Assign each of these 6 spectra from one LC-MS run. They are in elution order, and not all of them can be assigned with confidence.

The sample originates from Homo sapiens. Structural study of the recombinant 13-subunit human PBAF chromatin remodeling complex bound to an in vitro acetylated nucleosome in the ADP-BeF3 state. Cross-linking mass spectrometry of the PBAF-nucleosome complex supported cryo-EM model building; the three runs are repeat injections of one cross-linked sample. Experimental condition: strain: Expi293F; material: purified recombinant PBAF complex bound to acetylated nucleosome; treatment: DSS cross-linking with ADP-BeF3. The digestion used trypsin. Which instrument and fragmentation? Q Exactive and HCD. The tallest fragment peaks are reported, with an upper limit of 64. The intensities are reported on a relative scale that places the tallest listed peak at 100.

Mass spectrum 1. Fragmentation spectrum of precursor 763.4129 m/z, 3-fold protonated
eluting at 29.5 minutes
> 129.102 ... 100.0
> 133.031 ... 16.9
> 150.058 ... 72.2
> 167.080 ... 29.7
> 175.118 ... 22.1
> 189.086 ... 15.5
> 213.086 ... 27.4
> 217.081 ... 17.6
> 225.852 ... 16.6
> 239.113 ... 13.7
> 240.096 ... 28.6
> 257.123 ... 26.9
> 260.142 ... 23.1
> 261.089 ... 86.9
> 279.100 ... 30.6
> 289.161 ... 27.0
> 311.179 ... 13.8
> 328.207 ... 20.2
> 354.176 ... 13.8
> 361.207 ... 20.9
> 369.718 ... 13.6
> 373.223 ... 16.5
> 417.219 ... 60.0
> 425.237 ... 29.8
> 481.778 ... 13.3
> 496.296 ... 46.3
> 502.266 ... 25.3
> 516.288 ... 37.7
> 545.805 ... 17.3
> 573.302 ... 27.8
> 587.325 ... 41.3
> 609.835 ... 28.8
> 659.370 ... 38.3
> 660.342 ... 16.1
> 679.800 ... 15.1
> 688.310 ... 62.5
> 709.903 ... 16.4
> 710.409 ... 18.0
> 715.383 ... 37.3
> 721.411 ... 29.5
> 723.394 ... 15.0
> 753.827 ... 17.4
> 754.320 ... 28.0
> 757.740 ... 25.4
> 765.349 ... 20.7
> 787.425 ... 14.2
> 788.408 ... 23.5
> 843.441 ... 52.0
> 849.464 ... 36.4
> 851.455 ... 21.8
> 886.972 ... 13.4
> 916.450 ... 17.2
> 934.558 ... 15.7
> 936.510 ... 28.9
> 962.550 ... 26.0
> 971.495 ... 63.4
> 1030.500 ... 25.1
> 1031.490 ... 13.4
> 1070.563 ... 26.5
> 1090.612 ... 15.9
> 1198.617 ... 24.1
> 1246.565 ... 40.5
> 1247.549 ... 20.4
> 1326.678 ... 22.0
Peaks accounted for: [(175.12, "y1+ +R"), (289.16, "y2+ +N"), (417.22, "y3+ +Q"), (516.29, "y4+ +V"), (587.33, "y5+ +A"), (715.38, "y6+ +Q"), (843.44, "y7+ +Q"), (971.50, "y8+ +Q"), (1070.56, "y9+ +V"), (1198.62, "y10+ +Q"), (1326.68, "y11+ +Q"), (328.21, "b2+ +(carb)-KR"), (496.30, "b4+ +PA"), (721.41, "b6+ +PQ"), (361.21, "b6++"), (849.46, "b7+ +Q"), (425.24, "b7++"), (962.55, "b8+ +I"), (481.78, "b8++"), (1090.61, "b9+ +Q"), (545.81, "b9++"), (609.84, "b10++ +Q"), (659.37, "b11++ +V"), (723.39, "b12++ +Q"), (787.43, "b13++ +Q"), (851.46, "b14++ +Q"), (886.97, "b15++ +A"), (936.51, "b16++ +V"), (311.18, "b2-NH3+"), (934.56, "a8+"), (757.74, "prec-NH3+++"), (257.12, "internal QQ"), (354.18, "internal PQQ")]
Best match: (carb)-KRPAPQQIQQVQQQAVQNR
P(correct): 80%
Lower-ranked matches: none

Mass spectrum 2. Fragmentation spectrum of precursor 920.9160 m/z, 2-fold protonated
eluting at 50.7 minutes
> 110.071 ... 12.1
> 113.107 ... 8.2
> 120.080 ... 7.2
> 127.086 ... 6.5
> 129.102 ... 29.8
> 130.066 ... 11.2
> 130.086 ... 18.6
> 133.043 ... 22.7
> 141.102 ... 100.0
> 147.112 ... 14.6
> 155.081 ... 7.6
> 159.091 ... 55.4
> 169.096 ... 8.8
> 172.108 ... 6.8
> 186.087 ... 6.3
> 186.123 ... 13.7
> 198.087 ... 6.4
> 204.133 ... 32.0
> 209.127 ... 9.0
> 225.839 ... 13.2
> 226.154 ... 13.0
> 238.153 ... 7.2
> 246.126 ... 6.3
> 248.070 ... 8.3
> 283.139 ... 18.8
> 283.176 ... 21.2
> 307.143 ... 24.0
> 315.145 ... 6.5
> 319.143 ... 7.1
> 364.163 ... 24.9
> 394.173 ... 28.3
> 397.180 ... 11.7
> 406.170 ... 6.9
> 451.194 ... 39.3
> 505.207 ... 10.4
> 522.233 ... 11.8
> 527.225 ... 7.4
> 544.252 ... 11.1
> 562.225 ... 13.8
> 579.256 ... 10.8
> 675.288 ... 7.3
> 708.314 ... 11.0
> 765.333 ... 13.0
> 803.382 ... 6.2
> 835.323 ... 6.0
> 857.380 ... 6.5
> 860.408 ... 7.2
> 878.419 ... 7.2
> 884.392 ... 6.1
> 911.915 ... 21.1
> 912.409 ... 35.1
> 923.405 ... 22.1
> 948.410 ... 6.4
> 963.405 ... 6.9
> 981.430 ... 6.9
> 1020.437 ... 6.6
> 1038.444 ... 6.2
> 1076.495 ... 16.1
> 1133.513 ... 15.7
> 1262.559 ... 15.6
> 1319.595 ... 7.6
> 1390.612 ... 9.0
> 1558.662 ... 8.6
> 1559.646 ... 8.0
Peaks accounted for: no assignments
Best match: no peptide assigned

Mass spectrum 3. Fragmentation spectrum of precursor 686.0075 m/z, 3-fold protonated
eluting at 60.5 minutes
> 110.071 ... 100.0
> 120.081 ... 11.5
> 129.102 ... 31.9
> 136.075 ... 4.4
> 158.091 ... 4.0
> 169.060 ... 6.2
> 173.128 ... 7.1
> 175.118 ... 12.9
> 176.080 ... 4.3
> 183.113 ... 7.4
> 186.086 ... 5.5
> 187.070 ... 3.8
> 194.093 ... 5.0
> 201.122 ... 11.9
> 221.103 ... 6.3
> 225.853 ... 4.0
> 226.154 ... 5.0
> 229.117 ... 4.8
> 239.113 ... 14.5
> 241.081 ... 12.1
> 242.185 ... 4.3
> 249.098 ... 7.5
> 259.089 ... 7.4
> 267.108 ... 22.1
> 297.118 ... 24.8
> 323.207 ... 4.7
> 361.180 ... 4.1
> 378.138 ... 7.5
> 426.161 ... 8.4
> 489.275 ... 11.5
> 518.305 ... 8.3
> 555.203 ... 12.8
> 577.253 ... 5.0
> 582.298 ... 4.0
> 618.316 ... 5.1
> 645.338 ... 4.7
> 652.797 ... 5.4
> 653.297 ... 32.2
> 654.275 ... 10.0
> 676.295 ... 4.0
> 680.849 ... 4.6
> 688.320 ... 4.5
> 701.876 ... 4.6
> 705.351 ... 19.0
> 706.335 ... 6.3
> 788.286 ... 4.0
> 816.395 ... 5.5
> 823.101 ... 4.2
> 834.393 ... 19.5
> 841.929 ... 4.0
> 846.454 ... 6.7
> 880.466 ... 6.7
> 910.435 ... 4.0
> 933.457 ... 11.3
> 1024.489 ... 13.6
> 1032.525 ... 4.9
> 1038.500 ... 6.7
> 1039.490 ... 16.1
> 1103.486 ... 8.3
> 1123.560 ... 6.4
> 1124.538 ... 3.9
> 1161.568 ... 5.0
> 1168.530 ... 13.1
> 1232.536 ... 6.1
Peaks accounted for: [(489.28, "y4+"), (618.32, "y5+ +E"), (705.35, "y6+ +S"), (834.39, "y7+ +E"), (933.46, "y8+ +V"), (1032.53, "y9+ +V"), (1161.57, "y10+ +E"), (645.34, "y11++ +K"), (701.88, "y12++ +L"), (880.47, "y15++ +EEV"), (169.06, "b2+ +(pyro)-EG"), (297.12, "b3+ +Q"), (426.16, "b4+ +E"), (555.20, "b5+ +E"), (654.28, "b6+ +V"), (1024.49, "b9+ +LKE"), (1123.56, "b10+ +V"), (129.10, "y1-H2O+"), (688.32, "y6-NH3+")]
Best match: (pyro)-EGQEEVLKEVVESEGERK
P(correct): 75%
Lower-ranked matches: none

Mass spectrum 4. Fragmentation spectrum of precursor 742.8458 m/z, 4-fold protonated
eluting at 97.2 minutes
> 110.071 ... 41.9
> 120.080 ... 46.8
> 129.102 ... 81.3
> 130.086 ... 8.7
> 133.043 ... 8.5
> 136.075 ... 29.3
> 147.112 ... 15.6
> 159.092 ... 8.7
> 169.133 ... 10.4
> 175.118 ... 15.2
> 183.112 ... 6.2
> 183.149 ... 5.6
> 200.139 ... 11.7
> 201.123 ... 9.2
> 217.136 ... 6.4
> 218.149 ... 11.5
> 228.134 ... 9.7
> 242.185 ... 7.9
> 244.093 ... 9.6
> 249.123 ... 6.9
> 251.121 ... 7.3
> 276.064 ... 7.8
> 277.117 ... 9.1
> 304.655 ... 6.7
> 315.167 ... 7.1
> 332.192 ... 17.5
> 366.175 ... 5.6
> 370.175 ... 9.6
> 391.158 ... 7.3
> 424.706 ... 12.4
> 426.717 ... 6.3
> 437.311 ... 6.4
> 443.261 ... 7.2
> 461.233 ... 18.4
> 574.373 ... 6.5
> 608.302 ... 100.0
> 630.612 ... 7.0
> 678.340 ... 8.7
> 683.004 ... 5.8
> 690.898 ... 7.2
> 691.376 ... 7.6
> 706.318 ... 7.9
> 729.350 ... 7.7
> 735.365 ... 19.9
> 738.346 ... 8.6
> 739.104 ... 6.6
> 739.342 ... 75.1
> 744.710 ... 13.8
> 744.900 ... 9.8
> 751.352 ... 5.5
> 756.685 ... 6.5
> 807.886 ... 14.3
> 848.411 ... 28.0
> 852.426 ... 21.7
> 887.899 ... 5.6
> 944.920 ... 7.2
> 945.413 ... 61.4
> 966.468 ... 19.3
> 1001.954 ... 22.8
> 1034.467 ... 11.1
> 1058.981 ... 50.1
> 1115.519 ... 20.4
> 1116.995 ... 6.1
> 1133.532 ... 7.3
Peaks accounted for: [(147.11, "y1+ +K"), (218.15, "y2+ +A"), (332.19, "y3+ +N"), (461.23, "y4+ +E"), (608.30, "y5+ +F"), (304.66, "y5++"), (739.34, "y6+ +M"), (370.18, "y6++"), (852.43, "y7+ +L"), (426.72, "y7++"), (966.47, "y8+ +N"), (242.19, "b2+ +LK"), (807.89, "b13++"), (887.90, "b14++ +C(cam)"), (945.41, "b15++ +D"), (630.61, "b15+++"), (1001.95, "b16++ +L"), (1058.98, "b17++ +N"), (706.32, "b17+++"), (1115.52, "b18++ +L"), (129.10, "y1-H2O+"), (130.09, "y1-NH3+"), (200.14, "y2-H2O+"), (201.12, "y2-NH3+"), (315.17, "y3-NH3+"), (738.35, "prec-H2O++++"), (228.13, "internal LN"), (244.09, "internal N(deam)Q"), (249.12, "internal FE-CO"), (276.06, "internal C(cam)D"), (277.12, "internal FE"), (366.18, "internal LDH"), (391.16, "internal FEN"), (110.07, "H immonium"), (120.08, "F immonium"), (133.04, "C(cam) immonium"), (136.08, "Y immonium")]
Best match: LKN(deam)QEYETLDHLEC(cam)DLNLMFENAK
P(correct): 70%
Lower-ranked matches: LKNQ(deam)EYETLDHLEC(cam)DLNLMFENAK (confidence 15%)

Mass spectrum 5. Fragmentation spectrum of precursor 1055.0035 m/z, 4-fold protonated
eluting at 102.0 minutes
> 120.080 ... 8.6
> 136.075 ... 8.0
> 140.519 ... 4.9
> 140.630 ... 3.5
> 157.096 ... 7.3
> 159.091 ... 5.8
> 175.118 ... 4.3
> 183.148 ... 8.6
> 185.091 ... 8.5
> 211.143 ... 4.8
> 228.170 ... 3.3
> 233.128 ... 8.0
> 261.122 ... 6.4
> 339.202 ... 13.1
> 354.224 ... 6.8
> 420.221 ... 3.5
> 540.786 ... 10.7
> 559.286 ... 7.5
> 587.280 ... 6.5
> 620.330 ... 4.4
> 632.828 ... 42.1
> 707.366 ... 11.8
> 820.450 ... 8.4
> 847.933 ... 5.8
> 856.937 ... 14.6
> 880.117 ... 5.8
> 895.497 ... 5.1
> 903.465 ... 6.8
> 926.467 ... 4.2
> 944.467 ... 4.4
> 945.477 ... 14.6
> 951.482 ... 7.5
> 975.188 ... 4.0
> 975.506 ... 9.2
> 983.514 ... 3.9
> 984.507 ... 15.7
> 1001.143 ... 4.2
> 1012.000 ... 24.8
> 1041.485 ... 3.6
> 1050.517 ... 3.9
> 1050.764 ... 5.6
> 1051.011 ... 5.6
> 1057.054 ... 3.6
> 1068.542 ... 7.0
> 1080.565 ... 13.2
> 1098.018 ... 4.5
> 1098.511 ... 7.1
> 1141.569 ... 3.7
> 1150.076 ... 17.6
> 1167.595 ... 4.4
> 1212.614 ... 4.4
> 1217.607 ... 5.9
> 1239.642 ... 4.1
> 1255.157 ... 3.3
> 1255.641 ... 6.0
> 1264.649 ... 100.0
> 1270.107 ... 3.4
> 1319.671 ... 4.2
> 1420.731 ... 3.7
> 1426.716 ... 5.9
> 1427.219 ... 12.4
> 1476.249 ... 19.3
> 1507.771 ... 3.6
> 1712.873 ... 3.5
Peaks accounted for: [(175.12, "y1+ +R"), (895.50, "y8+"), (1012.00, "y19++"), (1068.54, "y20++ +I"), (1217.61, "b9+"), (1098.02, "b17++"), (136.08, "Y immonium"), (159.09, "W immonium"), (1098.51, "b17++ isotope")]
Best match: (cam)-QVLLHWGYYPDSYDTWIPASEIEASVEDAPTPEKPR
P(correct): 20%
Lower-ranked matches: QVLLH(cam)WGYYPDSYDTWIPASEIEASVEDAPTPEKPR (confidence 15%)

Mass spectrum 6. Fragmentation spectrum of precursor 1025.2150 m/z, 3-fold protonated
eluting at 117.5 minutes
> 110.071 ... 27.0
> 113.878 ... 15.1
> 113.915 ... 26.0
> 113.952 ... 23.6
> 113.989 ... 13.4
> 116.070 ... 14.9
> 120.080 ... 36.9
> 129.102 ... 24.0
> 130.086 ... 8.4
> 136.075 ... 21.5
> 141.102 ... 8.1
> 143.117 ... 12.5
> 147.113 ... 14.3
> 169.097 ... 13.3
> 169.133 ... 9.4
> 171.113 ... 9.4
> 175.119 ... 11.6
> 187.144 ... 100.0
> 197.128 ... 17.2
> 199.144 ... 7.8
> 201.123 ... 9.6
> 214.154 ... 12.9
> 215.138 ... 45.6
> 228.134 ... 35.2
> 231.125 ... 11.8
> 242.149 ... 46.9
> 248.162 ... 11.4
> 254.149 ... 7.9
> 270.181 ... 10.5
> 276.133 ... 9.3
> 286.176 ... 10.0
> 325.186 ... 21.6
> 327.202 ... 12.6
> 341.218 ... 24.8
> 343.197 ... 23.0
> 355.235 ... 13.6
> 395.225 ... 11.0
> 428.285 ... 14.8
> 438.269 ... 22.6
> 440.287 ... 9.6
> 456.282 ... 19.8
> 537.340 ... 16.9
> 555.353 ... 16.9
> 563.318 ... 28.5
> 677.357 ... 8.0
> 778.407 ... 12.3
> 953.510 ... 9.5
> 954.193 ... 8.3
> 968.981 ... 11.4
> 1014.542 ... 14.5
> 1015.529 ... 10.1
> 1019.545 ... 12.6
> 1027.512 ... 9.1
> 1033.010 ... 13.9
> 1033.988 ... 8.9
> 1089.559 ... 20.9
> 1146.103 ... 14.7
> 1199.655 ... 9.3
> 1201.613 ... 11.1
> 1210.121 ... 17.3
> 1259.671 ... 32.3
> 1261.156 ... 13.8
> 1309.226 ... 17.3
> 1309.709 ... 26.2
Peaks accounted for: [(147.11, "y1+ +K"), (248.16, "y2+ +T"), (395.23, "y3+ +F"), (563.32, "y5+ +PA"), (677.36, "y6+ +N"), (778.41, "y7+ +T"), (1014.54, "y9+ +HV"), (1199.66, "y11+ +GK"), (968.98, "y17++"), (1033.01, "y18++ +Q"), (1089.56, "y19++ +L"), (1146.10, "y20++ +L"), (1210.12, "y21++ +Q"), (1259.67, "y22++ +V"), (953.51, "y26+++"), (215.14, "b2+ +TL"), (286.18, "b3+ +A"), (343.20, "b4+ +G"), (456.28, "b5+ +L"), (555.35, "b6+ +V"), (129.10, "y1-H2O+"), (130.09, "y1-NH3+"), (116.07, "y2-NH3++"), (1201.61, "y21-NH3++"), (197.13, "b2-H2O+"), (325.19, "b4-H2O+"), (438.27, "b5-H2O+"), (537.34, "b6-H2O+"), (187.14, "a2+"), (428.29, "a5+"), (141.10, "internal PA-CO"), (143.12, "internal GL-CO"), (169.10, "internal PA"), (171.11, "internal GL"), (199.14, "internal VV"), (201.12, "internal VT"), (214.15, "internal QL-CO"), (228.13, "internal VQ"), (242.15, "internal QL"), (270.18, "internal GLV"), (276.13, "internal QF"), (327.20, "internal VVQ"), (341.22, "internal VQL"), (355.24, "internal QLL"), (440.29, "internal LVVQ"), (110.07, "H immonium"), (120.08, "F immonium")]
Best match: TLAGLVVQLLQFQEDAFGKHVTNPAFTK at M+1
P(correct): 99%
Lower-ranked matches: none
Theoretical neutral mass: 3071.6444 Da
Residues the ladder does not order: T1-L2, F12-F17, G18-K19, H20-V21, P24-A25